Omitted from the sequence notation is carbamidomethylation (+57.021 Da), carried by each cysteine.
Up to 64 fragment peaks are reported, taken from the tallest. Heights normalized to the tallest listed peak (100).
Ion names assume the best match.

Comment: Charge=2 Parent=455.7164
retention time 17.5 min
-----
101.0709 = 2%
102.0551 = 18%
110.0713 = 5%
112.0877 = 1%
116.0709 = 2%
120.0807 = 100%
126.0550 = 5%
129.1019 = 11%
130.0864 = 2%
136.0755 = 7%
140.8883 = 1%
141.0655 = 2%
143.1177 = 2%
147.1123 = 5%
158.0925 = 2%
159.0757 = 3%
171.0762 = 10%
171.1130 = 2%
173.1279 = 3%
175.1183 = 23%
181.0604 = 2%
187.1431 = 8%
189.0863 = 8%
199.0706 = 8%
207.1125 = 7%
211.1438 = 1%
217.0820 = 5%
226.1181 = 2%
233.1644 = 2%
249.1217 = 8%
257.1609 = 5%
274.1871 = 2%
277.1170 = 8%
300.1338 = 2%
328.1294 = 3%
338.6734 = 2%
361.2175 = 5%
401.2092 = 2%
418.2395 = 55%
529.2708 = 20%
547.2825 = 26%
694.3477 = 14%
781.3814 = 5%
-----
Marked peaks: -
Best hit: none found
Precursor neutral mass: 909.418 Da

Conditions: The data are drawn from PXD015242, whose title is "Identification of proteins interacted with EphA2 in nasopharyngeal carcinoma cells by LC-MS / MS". Source organism: Homo sapiens. Sample conditions: strain: 5-8F nasopharyngeal carcinoma cell line; material: cell lysate; health: nasopharyngeal carcinoma; extract: anti-EphA2 co-immunoprecipitate, SDS-PAGE in-gel tryptic digest. Proteolytic enzyme: trypsin. Tandem mass spectra were obtained on Q Exactive by means of HCD fragmentation.